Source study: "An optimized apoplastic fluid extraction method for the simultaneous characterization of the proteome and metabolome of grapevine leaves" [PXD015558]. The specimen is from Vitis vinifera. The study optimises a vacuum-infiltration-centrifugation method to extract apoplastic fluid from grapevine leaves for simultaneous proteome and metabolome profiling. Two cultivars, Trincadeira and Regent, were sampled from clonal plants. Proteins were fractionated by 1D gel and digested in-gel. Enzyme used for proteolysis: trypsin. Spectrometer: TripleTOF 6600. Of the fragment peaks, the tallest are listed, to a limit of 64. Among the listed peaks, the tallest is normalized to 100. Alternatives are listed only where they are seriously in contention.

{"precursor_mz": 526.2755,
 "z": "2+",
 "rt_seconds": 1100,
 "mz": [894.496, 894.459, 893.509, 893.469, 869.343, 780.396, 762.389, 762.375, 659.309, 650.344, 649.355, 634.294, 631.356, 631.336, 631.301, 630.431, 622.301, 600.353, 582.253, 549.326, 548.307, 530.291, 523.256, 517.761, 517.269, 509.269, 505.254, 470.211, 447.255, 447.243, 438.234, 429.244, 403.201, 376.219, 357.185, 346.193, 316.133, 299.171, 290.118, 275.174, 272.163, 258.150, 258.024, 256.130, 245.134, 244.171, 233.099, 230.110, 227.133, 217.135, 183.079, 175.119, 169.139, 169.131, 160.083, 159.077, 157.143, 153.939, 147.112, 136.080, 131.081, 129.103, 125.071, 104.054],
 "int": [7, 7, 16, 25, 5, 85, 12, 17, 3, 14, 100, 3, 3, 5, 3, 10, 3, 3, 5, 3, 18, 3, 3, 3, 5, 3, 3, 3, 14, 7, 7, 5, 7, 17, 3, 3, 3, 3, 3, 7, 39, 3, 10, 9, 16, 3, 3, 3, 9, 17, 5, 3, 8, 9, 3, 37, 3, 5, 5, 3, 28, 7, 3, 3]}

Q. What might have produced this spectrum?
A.
- SAIMTTATQK - very strong

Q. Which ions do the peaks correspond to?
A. 147.112: y1 | 275.174: y2 | 376.219: y3 | 447.255: y4 | 548.307: y5 | 649.355: y6 | 780.396: y7 | 893.469: y8 | 447.243: y8 2+ | 159.077: b2 | 272.163: b3 | 403.201: b4 | 129.103: y1-H2O | 258.150: y2-NH3 | 429.244: y4-H2O | 530.291: y5-H2O | 631.336: y6-H2O | 762.375: y7-H2O | 438.234: y8-H2O 2+ | 131.081: a2 | 244.171: a3 | 517.269: precursor-H2O 2+ | 517.761: precursor-NH3 2+ | 217.135: int. IM-CO | 230.110: int. TQ | 233.099: int. MT | 245.134: int. IM | 104.054: imm M | 160.083: b2 isotope | 894.459: y8 isotope

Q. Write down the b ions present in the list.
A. b2, b3 and b4.

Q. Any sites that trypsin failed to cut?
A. No.

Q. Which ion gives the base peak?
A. The peak at m/z 649.355 comes from y6, that is, the last 6 residues (TTATQK), charge 1+.